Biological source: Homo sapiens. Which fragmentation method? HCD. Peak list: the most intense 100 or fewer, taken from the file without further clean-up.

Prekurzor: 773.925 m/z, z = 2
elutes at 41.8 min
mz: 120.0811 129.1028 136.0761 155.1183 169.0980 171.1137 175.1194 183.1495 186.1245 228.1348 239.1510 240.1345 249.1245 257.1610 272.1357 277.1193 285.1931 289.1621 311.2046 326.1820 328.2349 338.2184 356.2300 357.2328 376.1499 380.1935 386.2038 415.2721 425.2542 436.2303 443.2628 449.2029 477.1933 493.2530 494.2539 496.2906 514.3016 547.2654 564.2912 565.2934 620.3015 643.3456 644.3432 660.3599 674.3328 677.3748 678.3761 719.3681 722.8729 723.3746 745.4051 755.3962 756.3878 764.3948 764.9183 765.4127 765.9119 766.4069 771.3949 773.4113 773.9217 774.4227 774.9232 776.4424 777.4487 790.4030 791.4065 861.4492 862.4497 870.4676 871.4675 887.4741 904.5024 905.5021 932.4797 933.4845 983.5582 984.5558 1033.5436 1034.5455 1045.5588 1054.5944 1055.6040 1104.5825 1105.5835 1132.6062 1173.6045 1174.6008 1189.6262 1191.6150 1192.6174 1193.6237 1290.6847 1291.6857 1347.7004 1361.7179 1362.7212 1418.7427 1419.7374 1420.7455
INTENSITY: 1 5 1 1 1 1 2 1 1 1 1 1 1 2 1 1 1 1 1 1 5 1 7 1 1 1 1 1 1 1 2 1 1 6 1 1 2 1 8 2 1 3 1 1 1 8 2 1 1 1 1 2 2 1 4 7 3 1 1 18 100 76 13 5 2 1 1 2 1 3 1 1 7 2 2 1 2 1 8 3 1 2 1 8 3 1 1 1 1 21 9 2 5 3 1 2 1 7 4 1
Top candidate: KGAVSAEQVIAGFNR (99%)
PTMs: none
Molecular formula: C67H111N21O21
Theoretical neutral mass: 1545.8263 Da
Explained intensity: 87%
Stretches of unproven order: none
Assignments:
| m/z | ion |
|---|---|
| 120.0811 | imm. F |
| 169.0980 | b2-NH3 |
| 171.1137 | int AV |
| 175.1194 | y1 |
| 186.1245 | b2 |
| 228.1348 | int QV |
| 239.1510 | b3-H2O |
| 240.1345 | b3-NH3 |
| 257.1610 | b3 |
| 272.1357 | y2-NH3 |
| 289.1621 | y2 |
| 328.2349 | a4 |
| 338.2184 | b4-H2O |
| 356.2300 | b4 |
| 357.2328 | b4 M+1 |
| 386.2038 | b8(2+) |
| 425.2542 | b5-H2O |
| 436.2303 | y3 |
| 443.2628 | b5 |
| 493.2530 | y4 |
| 494.2539 | y4 M+1 |
| 496.2906 | b6-H2O |
| 514.3016 | b6 |
| 547.2654 | y5-NH3 |
| 564.2912 | y5 |
| 565.2934 | y5 M+1 |
| 643.3456 | b7 |
| 644.3432 | b7 M+1 |
| 677.3748 | y6 |
| 678.3761 | y6 M+1 |
| 764.9183 | precursor-H2O(2+) |
| 765.4127 | precursor-NH3(2+) |
| 765.9119 | precursor-NH3(2+) M+1 |
| 766.4069 | precursor-NH3(2+) M+2 |
| 771.3949 | b8 |
| 773.9217 | precursor(2+) |
| 774.4227 | precursor(2+) M+1 |
| 774.9232 | precursor(2+) M+2 |
| 776.4424 | y7 |
| 777.4487 | y7 M+1 |
| 870.4676 | b9 |
| 871.4675 | b9 M+1 |
| 887.4741 | y8-NH3 |
| 904.5024 | y8 |
| 905.5021 | y8 M+1 |
| 983.5582 | b10 |
| 984.5558 | b10 M+1 |
| 1033.5436 | y9 |
| 1034.5455 | y9 M+1 |
| 1054.5944 | b11 |
| 1055.6040 | b11 M+1 |
| 1104.5825 | y10 |
| 1105.5835 | y10 M+1 |
| 1173.6045 | y11-H2O |
| 1174.6008 | y11-H2O M+1 |
| 1191.6150 | y11 |
| 1192.6174 | y11 M+1 |
| 1193.6237 | y11 M+2 |
| 1290.6847 | y12 |
| 1291.6857 | y12 M+1 |
| 1361.7179 | y13 |
| 1362.7212 | y13 M+1 |
| 1418.7427 | y14 |
| 1419.7374 | y14 M+1 |
| 1420.7455 | y14 M+2 |